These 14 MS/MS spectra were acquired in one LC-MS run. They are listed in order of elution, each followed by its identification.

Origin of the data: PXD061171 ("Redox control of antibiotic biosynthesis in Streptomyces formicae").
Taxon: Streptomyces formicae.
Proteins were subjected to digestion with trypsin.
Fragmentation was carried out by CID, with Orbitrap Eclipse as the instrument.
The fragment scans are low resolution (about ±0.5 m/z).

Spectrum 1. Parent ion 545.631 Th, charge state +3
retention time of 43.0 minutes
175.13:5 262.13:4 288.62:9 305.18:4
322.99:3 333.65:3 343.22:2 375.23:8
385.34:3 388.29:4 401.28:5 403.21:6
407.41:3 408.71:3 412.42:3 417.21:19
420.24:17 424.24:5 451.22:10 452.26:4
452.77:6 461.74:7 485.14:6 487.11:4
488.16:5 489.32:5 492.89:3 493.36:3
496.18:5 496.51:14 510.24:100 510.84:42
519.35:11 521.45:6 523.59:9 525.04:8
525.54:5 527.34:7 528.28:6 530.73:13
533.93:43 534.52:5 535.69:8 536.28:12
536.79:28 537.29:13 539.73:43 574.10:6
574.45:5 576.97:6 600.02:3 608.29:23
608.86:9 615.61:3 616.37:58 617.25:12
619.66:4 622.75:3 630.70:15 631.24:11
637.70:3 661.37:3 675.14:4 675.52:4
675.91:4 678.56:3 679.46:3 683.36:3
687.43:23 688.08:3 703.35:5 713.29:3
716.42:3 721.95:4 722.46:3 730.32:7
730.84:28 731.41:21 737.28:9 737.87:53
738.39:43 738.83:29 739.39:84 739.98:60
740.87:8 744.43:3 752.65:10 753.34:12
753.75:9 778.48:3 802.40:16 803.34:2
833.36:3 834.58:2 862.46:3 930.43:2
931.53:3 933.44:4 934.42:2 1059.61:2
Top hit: (+304.21)-DRQEADQIISR, 99%
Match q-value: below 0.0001
Species: Streptomyces formicae
Residues whose order the peaks leave open: Q7-I8
Assigned peaks:
ion	m/z
y1	175.13
y2	262.13
y3	375.23
y5	616.37
y6	731.41
y7	802.40
y8	931.53
y9	1059.61
y9++	530.73
y10++	608.29
b1	420.24
b2++	288.62
b4	833.36
b4++	417.21
b6++	510.24
b8++	630.70
b10++	730.84
b9++ or b3-NH3	687.43
prec-H2O+++	539.73
y5 M+1	617.25
y7 M+1	803.34

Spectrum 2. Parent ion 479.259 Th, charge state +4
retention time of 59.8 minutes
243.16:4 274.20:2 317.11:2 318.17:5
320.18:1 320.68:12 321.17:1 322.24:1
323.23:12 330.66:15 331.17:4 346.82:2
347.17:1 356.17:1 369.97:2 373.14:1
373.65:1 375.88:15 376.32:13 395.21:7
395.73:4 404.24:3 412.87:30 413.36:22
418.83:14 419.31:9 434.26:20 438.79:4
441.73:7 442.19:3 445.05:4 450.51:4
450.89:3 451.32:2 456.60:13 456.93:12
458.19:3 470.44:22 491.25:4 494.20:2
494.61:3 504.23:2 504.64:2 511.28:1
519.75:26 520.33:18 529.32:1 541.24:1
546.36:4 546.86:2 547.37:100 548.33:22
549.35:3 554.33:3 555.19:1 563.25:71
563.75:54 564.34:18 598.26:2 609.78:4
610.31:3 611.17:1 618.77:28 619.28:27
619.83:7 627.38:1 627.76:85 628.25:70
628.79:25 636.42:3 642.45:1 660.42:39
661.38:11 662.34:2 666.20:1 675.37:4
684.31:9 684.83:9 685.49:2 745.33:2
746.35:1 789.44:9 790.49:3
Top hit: (+304.21)-ELLESGVHFGHQTR, 99%
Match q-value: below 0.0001
Species: Streptomyces formicae
Residues whose order the peaks leave open: H8-F9, G10-H11, Q12-R14
Assigned peaks:
ion	m/z
y3	404.24
y5	598.26
y7++	441.73
y8++	491.25
y9++	519.75
y10++	563.25
y11++	627.76
y12++	684.83
y12+++	456.93
b1	434.26
b2	547.37
b3	660.42
b4	789.44
b2 M+1	548.33
b3 M+1	661.38
b4 M+1	790.49

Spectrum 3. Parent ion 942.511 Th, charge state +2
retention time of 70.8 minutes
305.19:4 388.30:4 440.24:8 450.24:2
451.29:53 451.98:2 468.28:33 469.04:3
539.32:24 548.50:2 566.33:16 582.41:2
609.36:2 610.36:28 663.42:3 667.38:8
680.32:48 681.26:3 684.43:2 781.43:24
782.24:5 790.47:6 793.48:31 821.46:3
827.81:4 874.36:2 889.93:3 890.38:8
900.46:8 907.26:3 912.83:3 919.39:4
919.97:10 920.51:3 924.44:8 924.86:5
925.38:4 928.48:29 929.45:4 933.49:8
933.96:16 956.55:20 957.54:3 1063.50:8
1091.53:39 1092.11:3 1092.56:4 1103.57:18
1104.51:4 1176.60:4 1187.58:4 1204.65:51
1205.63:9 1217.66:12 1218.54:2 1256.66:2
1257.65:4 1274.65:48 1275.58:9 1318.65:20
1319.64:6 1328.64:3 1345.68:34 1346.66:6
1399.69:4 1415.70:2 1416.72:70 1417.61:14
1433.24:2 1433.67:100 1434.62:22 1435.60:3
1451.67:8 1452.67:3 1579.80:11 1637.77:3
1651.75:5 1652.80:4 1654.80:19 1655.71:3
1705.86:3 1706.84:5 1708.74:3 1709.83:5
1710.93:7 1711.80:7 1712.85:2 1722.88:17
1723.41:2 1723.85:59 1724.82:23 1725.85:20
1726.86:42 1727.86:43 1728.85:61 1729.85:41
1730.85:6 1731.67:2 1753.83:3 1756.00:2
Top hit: (+304.21)-YAAGNFYINDK(+304.21), 99%
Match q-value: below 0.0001
Residues whose order the peaks leave open: none
Assigned peaks:
ion	m/z
y1	451.29
y2	566.33
y3	680.32
y4	793.48
y5	956.55
y6	1103.57
y7	1217.66
y7++	609.36
y8	1274.65
y9	1345.68
y10	1416.72
b1	468.28
b2	539.32
b3	610.36
b4	667.38
b5	781.43
b6	928.48
b7	1091.53
b8	1204.65
b9	1318.65
b10	1433.67
y3-NH3	663.42
y8-H2O	1256.66
y8-NH3	1257.65
y9-NH3	1328.64
y10-NH3	1399.69
b8-NH3	1187.58
b10-H2O	1415.70
a1	440.24
a3	582.41
a6	900.46
a7	1063.50
a8	1176.60
prec-H2O++	933.49
y3 M+1	681.26
b5 M+1	782.24
b6 M+1	929.45
y5 M+1	957.54
y6 M+1	1104.51
b8 M+1	1205.63
y7 M+1	1218.54
y8 M+1	1275.58
b9 M+1	1319.64
y9 M+1	1346.66
y10 M+1	1417.61
b10 M+1	1434.62

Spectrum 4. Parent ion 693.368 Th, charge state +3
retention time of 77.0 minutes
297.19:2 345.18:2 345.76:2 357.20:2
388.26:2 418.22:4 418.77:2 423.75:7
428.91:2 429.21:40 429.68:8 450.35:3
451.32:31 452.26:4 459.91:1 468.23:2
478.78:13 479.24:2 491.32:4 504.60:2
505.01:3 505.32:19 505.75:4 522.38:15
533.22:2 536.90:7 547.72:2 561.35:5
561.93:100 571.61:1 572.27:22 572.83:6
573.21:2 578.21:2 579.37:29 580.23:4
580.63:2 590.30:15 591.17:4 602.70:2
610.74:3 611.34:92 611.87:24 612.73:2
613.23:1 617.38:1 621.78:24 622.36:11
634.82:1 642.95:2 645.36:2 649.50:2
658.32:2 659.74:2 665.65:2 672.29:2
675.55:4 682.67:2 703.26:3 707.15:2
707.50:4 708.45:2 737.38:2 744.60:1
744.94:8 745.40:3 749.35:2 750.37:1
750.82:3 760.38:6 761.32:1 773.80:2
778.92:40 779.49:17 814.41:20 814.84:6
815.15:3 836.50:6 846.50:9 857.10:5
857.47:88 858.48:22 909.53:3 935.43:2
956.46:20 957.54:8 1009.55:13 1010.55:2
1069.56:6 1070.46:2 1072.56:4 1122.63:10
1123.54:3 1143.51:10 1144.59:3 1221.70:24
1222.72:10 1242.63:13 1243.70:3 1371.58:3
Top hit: (+304.21)-LNEQGYIVPGLGDAGDR, 99%
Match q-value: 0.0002
Species: Streptomyces formicae
Residues whose order the peaks leave open: L1-G5, D13-R17
Assigned peaks:
ion	m/z
y5	533.22
y6	590.30
y7	703.26
y8	760.38
y9	857.47
y9++	429.21
y10	956.46
y10++	478.78
y11	1069.56
b5	846.50
b6	1009.55
b6++	505.32
b7	1122.63
b7++	561.93
b8	1221.70
b8++	611.34
b11++	744.94
y6-H2O	572.27
y6 M+1	591.17
y8 M+1	761.32
y9 M+1	858.48
y10 M+1	957.54
b6 M+1	1010.55
y11 M+1	1070.46
b7 M+1	1123.54
b8 M+1	1222.72

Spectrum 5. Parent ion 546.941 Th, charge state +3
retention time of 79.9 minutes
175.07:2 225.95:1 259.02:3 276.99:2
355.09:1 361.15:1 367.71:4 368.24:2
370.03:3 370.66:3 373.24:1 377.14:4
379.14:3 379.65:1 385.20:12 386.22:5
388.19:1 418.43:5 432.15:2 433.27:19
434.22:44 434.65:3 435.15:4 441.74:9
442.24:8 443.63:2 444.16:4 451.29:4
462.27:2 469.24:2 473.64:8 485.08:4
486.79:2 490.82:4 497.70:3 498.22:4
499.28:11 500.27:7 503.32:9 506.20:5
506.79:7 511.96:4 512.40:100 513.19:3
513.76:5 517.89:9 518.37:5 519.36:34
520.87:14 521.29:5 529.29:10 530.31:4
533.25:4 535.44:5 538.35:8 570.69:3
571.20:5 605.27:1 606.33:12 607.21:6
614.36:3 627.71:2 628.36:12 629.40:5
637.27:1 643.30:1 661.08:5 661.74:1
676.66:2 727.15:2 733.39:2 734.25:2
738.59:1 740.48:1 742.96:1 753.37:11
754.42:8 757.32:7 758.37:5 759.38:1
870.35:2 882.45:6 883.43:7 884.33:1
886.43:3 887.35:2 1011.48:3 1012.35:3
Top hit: (+304.21)-WDFEEENPLR, 90%
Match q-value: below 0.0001
Residues whose order the peaks leave open: W1-D2, P8-R10
Assigned peaks:
ion	m/z
y3	385.20
y4	499.28
y5	628.36
y6	757.32
y6++	379.14
y7	886.43
b2	606.33
b3	753.37
b4	882.45
b4++	441.74
b5	1011.48
b5++	506.20
y3-NH3	368.24
y5 M+1	629.40
y7 M+1	887.35

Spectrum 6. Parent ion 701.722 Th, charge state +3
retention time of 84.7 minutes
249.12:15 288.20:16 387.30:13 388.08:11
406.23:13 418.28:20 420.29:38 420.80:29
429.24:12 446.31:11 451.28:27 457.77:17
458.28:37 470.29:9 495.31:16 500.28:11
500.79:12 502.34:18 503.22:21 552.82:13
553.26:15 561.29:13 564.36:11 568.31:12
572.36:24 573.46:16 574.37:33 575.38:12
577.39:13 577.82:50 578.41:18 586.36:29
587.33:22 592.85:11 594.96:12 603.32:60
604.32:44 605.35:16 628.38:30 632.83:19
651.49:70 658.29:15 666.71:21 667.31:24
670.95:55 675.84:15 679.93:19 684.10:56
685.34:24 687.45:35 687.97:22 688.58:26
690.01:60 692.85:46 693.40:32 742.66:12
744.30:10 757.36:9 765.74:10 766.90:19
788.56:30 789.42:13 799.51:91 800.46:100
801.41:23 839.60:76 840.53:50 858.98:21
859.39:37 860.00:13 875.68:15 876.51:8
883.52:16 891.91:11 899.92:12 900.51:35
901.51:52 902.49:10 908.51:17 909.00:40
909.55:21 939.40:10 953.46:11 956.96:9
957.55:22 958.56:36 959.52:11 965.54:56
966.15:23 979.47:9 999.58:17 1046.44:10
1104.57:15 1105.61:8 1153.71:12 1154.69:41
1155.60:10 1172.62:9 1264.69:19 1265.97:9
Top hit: (+304.21)-IGVLTSGGDC(+57.02)PGLNAVIR, 99%
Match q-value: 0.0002
Species: Streptomyces formicae
Residues whose order the peaks leave open: G2-V3, G8-D9, P11-L13, I17-R18
Assigned peaks:
ion	m/z
y2	288.20
y3	387.30
y4	458.28
y5	572.36
y8	839.60
y8++	420.29
y9	999.58
y9++	500.28
y11++	586.36
y13++	658.29
b1	418.28
b3	574.37
b4	687.45
b5	788.56
b6	875.68
b9	1104.57
b9++	552.82
b10	1264.69
b10++	632.83
b15++	859.39
b16++	908.51
b3 M+1	575.38
b5 M+1	789.42
y8 M+1	840.53
b6 M+1	876.51
b9 M+1	1105.61

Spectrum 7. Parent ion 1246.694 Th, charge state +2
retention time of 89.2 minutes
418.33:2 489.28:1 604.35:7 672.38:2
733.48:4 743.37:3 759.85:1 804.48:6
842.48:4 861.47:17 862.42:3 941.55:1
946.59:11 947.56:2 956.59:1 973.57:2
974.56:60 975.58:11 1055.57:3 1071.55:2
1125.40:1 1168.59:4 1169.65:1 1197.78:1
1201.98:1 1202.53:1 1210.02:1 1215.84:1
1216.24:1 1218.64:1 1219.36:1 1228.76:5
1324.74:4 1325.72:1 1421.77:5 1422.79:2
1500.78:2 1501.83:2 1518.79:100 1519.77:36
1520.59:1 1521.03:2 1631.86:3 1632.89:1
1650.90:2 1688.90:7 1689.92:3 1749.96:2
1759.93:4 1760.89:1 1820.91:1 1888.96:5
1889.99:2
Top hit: (+304.21)-IADEAGLPPGVLNVVAGGGPTAGR, 99%
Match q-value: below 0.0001
Species: Streptomyces formicae
Residues whose order the peaks leave open: P9-L12, G17-R24
Assigned peaks:
ion	m/z
y8	672.38
y9	743.37
y10	842.48
y11	941.55
y12	1055.57
y16	1421.77
y17	1518.79
y18	1631.86
y19	1688.90
y20	1759.93
y21	1888.96
b1	418.33
b2	489.28
b3	604.35
b4	733.48
b5	804.48
b6	861.47
b7	974.56
b8	1071.55
b14	1650.90
b15	1749.96
y17-H2O	1500.78
y17-NH3	1501.83
a7	946.59
b6 M+1	862.42
b7 M+1	975.58
y16 M+1	1422.79
y17 M+1	1519.77
y19 M+1	1689.92
y20 M+1	1760.89
y21 M+1	1889.99

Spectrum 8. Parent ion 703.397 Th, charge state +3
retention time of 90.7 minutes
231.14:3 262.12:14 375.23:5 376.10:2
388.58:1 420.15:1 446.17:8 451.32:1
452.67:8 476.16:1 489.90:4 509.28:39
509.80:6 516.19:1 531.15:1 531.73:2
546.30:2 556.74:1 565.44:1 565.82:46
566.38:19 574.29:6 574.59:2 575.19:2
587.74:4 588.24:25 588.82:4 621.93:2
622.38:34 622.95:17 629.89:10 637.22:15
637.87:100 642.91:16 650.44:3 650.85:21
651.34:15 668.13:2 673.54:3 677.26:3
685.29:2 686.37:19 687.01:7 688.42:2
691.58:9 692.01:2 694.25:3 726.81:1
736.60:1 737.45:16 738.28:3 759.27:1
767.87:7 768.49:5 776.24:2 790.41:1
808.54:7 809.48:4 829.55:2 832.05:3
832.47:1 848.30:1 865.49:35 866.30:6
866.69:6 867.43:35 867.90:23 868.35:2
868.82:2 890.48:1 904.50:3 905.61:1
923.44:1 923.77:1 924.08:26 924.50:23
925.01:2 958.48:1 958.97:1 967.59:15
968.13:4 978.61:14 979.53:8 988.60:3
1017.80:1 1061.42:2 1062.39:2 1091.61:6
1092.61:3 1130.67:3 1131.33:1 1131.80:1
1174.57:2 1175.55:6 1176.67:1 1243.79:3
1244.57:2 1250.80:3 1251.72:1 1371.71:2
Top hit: (+304.21)-GQTGQQLLLGAYQALSR, 90%
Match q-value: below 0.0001
Residues whose order the peaks leave open: G1-Q6
Assigned peaks:
ion	m/z
y2	262.12
y3	375.23
y4	446.17
y6	737.45
y7	808.54
y8	865.49
y9	978.61
y9++	489.90
y10	1091.61
b6	904.50
b7++	509.28
b8	1130.67
b8++	565.82
b9	1243.79
b9++	622.38
b10++	650.85
b11++	686.37
b12++	767.87
b13++	832.05
b14++	867.43
b15++	924.08
b16++	967.59
y6 M+1	738.28
y7 M+1	809.48
y8 M+1	866.30
b6 M+1	905.61
y9 M+1	979.53
y10 M+1	1092.61

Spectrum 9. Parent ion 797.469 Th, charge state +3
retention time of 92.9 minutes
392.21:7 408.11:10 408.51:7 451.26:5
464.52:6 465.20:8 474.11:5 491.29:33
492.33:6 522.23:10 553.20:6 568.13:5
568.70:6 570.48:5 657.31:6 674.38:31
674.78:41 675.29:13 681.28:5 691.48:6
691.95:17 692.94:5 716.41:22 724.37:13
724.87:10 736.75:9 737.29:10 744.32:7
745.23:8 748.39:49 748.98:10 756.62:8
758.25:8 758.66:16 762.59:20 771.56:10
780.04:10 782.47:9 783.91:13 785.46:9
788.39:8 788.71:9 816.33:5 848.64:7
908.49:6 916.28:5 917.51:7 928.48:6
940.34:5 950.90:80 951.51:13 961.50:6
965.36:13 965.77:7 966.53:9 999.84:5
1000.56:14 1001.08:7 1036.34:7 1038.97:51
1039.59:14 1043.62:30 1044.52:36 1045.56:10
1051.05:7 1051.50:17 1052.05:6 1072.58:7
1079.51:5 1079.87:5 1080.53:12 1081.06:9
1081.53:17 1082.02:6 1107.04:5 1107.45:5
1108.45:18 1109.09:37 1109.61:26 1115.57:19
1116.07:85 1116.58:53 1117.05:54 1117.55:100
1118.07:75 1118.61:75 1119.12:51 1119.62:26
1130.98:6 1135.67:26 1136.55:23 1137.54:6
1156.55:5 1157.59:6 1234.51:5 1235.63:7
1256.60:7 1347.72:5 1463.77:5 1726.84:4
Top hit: (+304.21)-SVPQVLDLVGLGGK(+304.21)EDR, 99%
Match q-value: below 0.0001
Species: Streptomyces formicae
Residues whose order the peaks leave open: P3-Q4, G10-L11, G13-E15
Assigned peaks:
ion	m/z
y5	908.49
y6	965.36
y8	1135.67
y10	1347.72
y10++	674.78
y12++	788.71
y15++	950.90
y16++	1000.56
b1	392.21
b2	491.29
b4	716.41
b6	928.48
b7	1043.62
b8	1156.55
b15++	1051.50
b16++	1109.09
b2 M+1	492.33
y8 M+1	1136.55

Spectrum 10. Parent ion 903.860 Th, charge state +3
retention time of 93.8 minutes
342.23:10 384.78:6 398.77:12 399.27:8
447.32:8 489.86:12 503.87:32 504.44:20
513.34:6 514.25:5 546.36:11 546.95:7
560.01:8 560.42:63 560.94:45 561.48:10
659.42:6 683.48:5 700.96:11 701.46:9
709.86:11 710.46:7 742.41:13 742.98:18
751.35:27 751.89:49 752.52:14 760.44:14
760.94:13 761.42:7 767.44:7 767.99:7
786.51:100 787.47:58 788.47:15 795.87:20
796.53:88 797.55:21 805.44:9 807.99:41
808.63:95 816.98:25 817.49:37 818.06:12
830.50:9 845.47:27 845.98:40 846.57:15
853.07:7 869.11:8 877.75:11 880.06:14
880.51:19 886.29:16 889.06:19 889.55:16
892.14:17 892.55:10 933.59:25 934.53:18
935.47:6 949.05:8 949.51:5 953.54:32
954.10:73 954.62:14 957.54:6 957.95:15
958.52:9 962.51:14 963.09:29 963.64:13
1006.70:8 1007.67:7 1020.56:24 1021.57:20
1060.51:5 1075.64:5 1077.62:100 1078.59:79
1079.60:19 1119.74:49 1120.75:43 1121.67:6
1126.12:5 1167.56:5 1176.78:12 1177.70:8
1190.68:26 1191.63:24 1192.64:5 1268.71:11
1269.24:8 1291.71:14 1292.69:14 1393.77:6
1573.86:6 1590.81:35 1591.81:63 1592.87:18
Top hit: (+304.21)-AHLGLPLLPTTTIGSFPQTTALR, 99%
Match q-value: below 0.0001
Species: Streptomyces formicae
Residues whose order the peaks leave open: A1-H2, L3-G4, P9-T10, P17-T19, T20-L22
Assigned peaks:
ion	m/z
y7	786.51
y8	933.59
y9	1020.56
y10	1077.62
y11	1190.68
y12	1291.71
y15	1590.81
y15++	795.87
y18++	957.95
b2	513.34
b4	683.48
b5	796.53
b5++	398.77
b6++	447.32
b7	1006.70
b7++	503.87
b8	1119.74
b8++	560.42
b10++	659.42
b11++	709.86
b12++	760.44
b13++	817.49
b14++	845.98
b15++	889.06
b16++	962.51
b19++	1126.12
b22++	1268.71
y10-NH3	1060.51
y15-NH3	1573.86
b11-H2O++	700.96
b13-H2O++	807.99
b15-H2O++	880.06
b16-H2O++	953.54
y3-NH3 or b4++	342.23
y7 M+1	787.47
b5 M+1	797.55
y8 M+1	934.53
y10 M+1	1078.59
b8 M+1	1120.75
y11 M+1	1191.63
y12 M+1	1292.69

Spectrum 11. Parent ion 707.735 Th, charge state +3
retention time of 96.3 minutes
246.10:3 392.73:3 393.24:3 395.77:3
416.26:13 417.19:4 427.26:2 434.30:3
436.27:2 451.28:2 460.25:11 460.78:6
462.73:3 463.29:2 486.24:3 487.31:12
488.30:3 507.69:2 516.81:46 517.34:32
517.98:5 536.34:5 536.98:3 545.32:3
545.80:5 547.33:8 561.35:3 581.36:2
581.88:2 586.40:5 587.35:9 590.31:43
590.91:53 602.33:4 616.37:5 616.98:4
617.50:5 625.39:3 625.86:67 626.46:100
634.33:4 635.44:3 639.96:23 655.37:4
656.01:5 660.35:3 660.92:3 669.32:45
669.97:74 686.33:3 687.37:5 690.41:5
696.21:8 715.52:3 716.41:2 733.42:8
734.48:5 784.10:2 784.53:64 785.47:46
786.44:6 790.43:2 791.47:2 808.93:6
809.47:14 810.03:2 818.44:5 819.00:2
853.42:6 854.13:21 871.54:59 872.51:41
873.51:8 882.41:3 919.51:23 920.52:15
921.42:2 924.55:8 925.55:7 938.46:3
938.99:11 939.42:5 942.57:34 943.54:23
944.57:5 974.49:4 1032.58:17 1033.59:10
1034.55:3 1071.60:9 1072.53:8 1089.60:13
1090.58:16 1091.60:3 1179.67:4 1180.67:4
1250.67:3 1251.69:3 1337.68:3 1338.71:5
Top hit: (+304.21)-ELSVGELFASPTVAGLAR, 99%
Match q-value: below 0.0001
Species: Streptomyces formicae
Residues whose order the peaks leave open: G15-L16, A17-R18
Assigned peaks:
ion	m/z
y2	246.10
y4	416.26
y5	487.31
y6	586.40
y7	687.37
y8	784.53
y9	871.54
y9++	436.27
y10	942.57
y11	1089.60
y11++	545.32
b1	434.30
b2	547.33
b3	634.33
b4	733.42
b5	790.43
b6	919.51
b6++	460.25
b7	1032.58
b7++	516.81
b8	1179.67
b8++	590.31
b9	1250.67
b9++	625.86
b10	1337.68
b10++	669.32
b16++	938.99
y10-H2O	924.55
y11-H2O	1071.60
b3-H2O	616.37
b4-H2O	715.52
y4 M+1	417.19
y5 M+1	488.30
y9 M+1	872.51
b6 M+1	920.52
y10 M+1	943.54
b7 M+1	1033.59

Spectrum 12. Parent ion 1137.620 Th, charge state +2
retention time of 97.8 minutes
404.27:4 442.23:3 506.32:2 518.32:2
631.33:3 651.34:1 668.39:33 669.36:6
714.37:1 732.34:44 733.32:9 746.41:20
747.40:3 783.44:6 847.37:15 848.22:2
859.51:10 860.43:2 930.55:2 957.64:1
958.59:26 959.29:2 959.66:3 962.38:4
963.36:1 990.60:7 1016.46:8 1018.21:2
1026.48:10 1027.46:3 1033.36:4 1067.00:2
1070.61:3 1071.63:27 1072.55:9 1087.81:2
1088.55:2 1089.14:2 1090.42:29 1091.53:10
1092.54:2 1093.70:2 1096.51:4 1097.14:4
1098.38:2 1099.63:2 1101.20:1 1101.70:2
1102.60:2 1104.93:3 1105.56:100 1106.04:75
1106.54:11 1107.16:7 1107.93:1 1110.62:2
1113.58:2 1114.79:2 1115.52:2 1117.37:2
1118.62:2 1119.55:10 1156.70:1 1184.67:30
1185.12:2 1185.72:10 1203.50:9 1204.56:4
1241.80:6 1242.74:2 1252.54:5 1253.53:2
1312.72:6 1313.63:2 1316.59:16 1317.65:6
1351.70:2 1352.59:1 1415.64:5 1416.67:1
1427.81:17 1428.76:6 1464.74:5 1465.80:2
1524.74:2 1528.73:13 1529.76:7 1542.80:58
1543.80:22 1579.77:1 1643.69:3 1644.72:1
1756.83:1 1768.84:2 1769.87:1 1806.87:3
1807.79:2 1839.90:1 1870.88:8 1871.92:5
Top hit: (+304.21)-VGGLDLVLIGADDPEAM(+15.99)LR, 99%
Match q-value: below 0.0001
Species: Streptomyces formicae
Residues whose order the peaks leave open: G2-L4, P14-E15, A16-R19
Assigned peaks:
ion	m/z
y4	506.32
y6	732.34
y7	847.37
y8	962.38
y9	1033.36
y10	1090.42
y11	1203.50
y12	1316.59
y13	1415.64
y14	1528.73
y15	1643.69
y18	1870.88
b1	404.27
b4	631.33
b5	746.41
b6	859.51
b7	958.59
b8	1071.63
b9	1184.67
b10	1241.80
b11	1312.72
b12	1427.81
b13	1542.80
y9-NH3	1016.46
b13-H2O	1524.74
y6 M+1	733.32
b5 M+1	747.40
y7 M+1	848.22
b6 M+1	860.43
y8 M+1	963.36
b8 M+1	1072.55
y10 M+1	1091.53
y11 M+1	1204.56
b10 M+1	1242.74
b11 M+1	1313.63
y12 M+1	1317.65
y13 M+1	1416.67
b12 M+1	1428.76
y14 M+1	1529.76
b13 M+1	1543.80
y15 M+1	1644.72
y18 M+1	1871.92

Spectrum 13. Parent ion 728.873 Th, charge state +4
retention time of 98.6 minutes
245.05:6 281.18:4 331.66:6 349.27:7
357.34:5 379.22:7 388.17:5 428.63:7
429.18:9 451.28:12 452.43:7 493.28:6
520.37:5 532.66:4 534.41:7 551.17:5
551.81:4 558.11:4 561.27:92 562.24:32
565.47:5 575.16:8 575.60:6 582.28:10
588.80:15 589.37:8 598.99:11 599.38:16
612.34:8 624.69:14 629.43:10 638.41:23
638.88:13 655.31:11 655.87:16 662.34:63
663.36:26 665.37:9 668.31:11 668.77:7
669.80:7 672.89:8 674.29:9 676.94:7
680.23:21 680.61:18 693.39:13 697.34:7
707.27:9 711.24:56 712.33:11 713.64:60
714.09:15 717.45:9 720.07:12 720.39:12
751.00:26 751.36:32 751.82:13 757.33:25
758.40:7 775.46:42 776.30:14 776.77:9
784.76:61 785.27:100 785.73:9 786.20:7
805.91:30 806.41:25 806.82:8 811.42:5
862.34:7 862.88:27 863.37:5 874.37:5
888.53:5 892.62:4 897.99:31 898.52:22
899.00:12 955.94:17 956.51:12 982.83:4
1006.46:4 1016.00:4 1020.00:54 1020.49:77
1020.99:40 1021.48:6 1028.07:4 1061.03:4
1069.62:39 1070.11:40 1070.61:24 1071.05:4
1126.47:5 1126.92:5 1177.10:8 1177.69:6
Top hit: (+304.21)-FEFGFEGEHLILADEVLTPDSSR, 98%
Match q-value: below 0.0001
Species: Streptomyces formicae
Residues whose order the peaks leave open: F1-G4, F5-I11, A13-D14, P19-D20, S21-R23
Assigned peaks:
ion	m/z
y3	349.27
y5	561.27
y6	662.34
y7	775.46
y8	874.37
b4	785.27
b11++	805.91
b12++	862.88
b14++	955.94
b15++	1020.49
b16++	1069.62
b18++	1177.10
y7-H2O or a4	757.33
y16++ or b13++	897.99
y5 M+1	562.24
y6 M+1	663.36
y7 M+1	776.30

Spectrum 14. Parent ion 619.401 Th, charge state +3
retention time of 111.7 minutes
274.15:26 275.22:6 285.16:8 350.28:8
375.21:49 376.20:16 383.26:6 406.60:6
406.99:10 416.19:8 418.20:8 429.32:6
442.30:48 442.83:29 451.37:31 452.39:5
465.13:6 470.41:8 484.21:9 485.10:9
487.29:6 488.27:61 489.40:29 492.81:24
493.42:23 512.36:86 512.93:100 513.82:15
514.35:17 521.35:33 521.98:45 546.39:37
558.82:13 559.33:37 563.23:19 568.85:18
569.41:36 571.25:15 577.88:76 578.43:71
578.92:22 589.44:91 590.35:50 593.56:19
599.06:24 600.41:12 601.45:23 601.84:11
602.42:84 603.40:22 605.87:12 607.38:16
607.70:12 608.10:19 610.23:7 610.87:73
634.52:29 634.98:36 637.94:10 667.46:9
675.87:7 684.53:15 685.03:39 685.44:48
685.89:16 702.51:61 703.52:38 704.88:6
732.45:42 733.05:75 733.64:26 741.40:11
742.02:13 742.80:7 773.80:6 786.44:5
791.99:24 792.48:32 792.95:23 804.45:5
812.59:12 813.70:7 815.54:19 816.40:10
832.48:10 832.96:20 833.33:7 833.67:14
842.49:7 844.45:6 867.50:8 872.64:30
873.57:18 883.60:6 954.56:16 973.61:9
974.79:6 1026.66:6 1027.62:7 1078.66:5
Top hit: (+304.21)-ILAPLATGLITLTVR, 99%
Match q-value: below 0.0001
Species: Streptomyces formicae
Residues whose order the peaks leave open: L2-A3, P4-L5, V14-R15
Assigned peaks:
ion	m/z
y2	274.15
y3	375.21
y4	488.27
y5	589.44
y6	702.51
y7	815.54
y8	872.64
y9	973.61
y9++	487.29
b1	418.20
b3	602.42
b5	812.59
b6	883.60
b7++	492.81
b8++	521.35
b9++	577.88
b10++	634.52
b11++	685.03
b12++	741.40
b13++	792.48
y4-H2O	470.41
y10-H2O	1026.66
y10-NH3	1027.62
b8-H2O++	512.36
b12-H2O++	732.45
y3 M+1	376.20
b3 M+1	603.40
b5 M+1	813.70
y7 M+1	816.40
y8 M+1	873.57
y9 M+1	974.79